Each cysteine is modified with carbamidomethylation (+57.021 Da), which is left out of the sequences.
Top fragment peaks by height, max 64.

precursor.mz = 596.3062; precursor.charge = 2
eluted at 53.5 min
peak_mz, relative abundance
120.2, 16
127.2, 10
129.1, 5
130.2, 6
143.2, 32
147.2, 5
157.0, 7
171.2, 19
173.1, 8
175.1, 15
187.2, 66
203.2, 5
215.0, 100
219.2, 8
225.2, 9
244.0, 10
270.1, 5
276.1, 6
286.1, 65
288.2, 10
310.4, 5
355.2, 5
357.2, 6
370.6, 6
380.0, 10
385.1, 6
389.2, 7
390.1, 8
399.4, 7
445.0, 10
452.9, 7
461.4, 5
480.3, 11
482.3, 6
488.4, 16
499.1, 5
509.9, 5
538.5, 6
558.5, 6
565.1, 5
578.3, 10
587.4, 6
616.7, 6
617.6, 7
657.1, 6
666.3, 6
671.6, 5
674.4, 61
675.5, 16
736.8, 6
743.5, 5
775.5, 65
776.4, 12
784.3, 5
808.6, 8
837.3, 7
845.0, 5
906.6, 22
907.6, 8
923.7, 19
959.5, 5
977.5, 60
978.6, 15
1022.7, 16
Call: DVAMTGEVTLR
Estimated probability: 99%
Modifications: none; Calculated mass: 1190.5965 Da; Error: +1.1 ppm
Ions assigned:
y1-H2O	157.0
y1	175.1
a2	187.2
b2	215.0
b3	286.1
y2	288.2
b4-H2O	399.4
y9-H2O²⁺	480.3
y4	488.4
parent-H2O²⁺	587.4
y6	674.4
y6 M+1	675.5
y7	775.5
y7 M+1	776.4
y8	906.6
y8 M+1	907.6
y9-H2O	959.5
y9	977.5
y9 M+1	978.6

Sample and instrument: The sample was prepared from Methylorubrum extorquens PA1. Sample conditions: strain: PA1; material: bacterial cells. Enzymatic digestion was performed using trypsin. Instrument: Orbitrap Fusion; fragmentation: HCD. Fragment m/z values are accurate only to about 0.5.